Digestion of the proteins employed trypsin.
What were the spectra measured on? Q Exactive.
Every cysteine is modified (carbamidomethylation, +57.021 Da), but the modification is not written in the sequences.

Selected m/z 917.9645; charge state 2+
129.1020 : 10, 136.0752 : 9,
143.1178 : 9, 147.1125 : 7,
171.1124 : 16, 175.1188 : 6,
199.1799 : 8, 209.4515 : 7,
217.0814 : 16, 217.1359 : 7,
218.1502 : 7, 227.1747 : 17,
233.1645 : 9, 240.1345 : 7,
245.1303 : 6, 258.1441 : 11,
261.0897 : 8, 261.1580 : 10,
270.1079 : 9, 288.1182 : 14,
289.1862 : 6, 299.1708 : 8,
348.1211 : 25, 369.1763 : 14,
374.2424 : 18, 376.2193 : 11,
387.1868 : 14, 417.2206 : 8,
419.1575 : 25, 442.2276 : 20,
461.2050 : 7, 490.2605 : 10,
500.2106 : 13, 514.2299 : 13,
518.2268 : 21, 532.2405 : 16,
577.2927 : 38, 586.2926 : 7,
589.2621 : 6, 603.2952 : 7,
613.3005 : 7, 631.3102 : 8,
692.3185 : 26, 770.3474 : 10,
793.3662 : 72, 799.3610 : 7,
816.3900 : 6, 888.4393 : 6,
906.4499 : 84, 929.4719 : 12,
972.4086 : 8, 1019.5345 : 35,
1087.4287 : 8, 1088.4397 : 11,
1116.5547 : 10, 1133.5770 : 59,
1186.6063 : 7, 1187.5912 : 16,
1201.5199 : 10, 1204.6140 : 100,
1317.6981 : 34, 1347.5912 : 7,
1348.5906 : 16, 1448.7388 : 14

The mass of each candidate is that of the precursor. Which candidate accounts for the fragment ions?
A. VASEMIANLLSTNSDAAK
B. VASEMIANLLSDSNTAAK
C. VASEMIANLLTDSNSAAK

C, i.e. VASEMIANLLTDSNSAAK. Number of matched b and y ions: 17 for A, 17 for B and 21 for C.

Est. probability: 0.99
Peak assignments: 147.1125 = y1; 218.1502 = y2; 289.1862 = y3; 376.2193 = y4; 490.2605 = y5; 577.2927 = y6; 692.3185 = y7; 793.3662 = y8; 906.4499 = y9; 1019.5345 = y10; 1133.5770 = y11; 1204.6140 = y12; 1317.6981 = y13; 1448.7388 = y14; 171.1124 = b2; 258.1441 = b3; 387.1868 = b4; 518.2268 = b5; 631.3102 = b6; 816.3900 = b8; 929.4719 = b9; 129.1020 = y1-H2O; 888.4393 = y9-H2O; 1116.5547 = y11-NH3; 1186.6063 = y12-H2O; 1187.5912 = y12-NH3; 240.1345 = b3-H2O; 369.1763 = b4-H2O; 613.3005 = b6-H2O; 799.3610 = b8-NH3; 143.1178 = a2; 199.1799 = int(LL-CO); 217.0814 = int(SE); 217.1359 = int(MI-CO); 227.1747 = int(LL); 245.1303 = int(MI); 261.0897 = int(EM); 270.1079 = int(ASE-H2O); 288.1182 = int(ASE); 299.1708 = int(IAN); 348.1211 = int(SEM); 419.1575 = int(ASEM); 461.2050 = int(SEMI)